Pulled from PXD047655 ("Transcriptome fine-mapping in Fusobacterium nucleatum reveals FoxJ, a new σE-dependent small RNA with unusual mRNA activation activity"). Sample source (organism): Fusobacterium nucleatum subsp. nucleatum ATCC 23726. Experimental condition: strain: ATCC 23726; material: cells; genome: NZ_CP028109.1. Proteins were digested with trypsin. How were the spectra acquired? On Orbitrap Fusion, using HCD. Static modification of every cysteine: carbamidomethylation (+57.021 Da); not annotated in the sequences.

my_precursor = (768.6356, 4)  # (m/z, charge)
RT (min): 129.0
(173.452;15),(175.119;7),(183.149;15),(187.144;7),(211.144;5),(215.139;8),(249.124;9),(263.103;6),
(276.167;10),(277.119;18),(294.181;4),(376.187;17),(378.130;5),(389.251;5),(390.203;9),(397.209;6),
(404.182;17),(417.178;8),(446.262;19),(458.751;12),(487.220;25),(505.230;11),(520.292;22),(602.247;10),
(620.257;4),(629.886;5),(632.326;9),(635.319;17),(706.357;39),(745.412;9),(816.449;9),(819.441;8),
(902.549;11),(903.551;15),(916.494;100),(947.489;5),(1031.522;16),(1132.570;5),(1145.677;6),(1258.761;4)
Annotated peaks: 446.262 -> y4, 632.326 -> y6 +AD, 745.412 -> y7 +L, 816.449 -> y8 +A, 947.489 -> y9 +M, 417.178 -> b4-H2O
Ranked matches:
1) DAFTVGIVDDVTHTSLEVGPAMALADPTTK [60%]